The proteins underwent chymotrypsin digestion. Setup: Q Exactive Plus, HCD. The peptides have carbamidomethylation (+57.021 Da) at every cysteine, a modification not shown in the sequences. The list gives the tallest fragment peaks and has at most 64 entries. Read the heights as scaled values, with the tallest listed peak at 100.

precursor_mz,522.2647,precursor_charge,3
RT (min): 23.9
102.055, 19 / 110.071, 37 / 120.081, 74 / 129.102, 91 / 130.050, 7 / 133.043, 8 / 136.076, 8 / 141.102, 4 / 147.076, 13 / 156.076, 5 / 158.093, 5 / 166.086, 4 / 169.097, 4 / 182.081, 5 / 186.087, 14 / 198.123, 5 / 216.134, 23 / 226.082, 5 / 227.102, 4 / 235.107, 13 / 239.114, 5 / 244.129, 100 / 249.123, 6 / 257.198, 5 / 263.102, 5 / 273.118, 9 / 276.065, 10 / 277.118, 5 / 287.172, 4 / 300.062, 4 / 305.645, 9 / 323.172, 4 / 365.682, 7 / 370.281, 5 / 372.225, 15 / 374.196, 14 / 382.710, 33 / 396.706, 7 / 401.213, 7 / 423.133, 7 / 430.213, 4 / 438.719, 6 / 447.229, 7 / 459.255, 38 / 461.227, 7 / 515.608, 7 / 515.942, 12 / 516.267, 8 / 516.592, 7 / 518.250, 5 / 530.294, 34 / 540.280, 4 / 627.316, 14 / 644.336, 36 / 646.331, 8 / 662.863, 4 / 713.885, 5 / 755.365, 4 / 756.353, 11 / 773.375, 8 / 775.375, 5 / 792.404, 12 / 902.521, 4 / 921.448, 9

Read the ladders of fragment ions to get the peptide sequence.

Precursor record: m/z 522.2647 | charge 3+ | neutral mass 1563.772 Da.

y fragments, read from the C-terminus, starting with one water and one proton (19.018):
y1 147.076: +128.058 = Q
y2 244.129: +97.053 = P
y3 372.225: +128.096 = K
y4 459.255: +87.030 = S
y5 530.294: +71.039 = A
y6 644.336: +114.042 = N
y7 773.375: +129.039 = E
Remaining mass between the last y ion and MH+: 791.40 = an unread stretch

b series (read from the N-terminus; start 1.007, a proton):
b2 257.198: +256.191 = possibly K + K
b3 370.281: +113.083 = L/I
b(n) 792.404: +422.123 = an unread stretch
b(n) 921.448: +129.044 = E

What the steps support is <256.191>L<422.123>ENASKPQ; they leave the rest open. Any L could be I.

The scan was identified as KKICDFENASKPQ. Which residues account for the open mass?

256.191 = KK (calculated 256.190)
422.123 = C(cam)DF (calculated 422.126)
Calculated mass 1563.772 Da; observed 1563.772 Da.

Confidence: almost certain
Ions assigned:
ion	m/z
immonium E	102.055
immonium F	120.081
b(2)^2	129.102
y(1)-NH3	130.050
immonium C(cam)	133.043
y(1)	147.076
NA-CO internal	158.093
NA internal	186.087
SK-H2O internal	198.123
SK internal	216.134
y(2)-NH3	227.102
DF-CO internal	235.107
y(2)	244.129
FE-CO internal	249.123
b(2)	257.198
DF internal	263.102
NAS internal	273.118
CD internal	276.065
FE internal	277.118
ASK internal	287.172
b(5)^2	323.172
b(3)	370.281
y(3)	372.225
b(6)^2	396.706
NASK internal	401.213
CDF internal	423.133
y(4)	459.255
b(7)^2	461.227
p-NH3^3	516.592
b(8)^2	518.250
y(5)	530.294
y(6)	644.336
y(7)-H2O	755.365
y(7)-NH3	756.353
y(7)	773.375
b(6)-NH3	775.375
b(6)	792.404
b(7)	921.448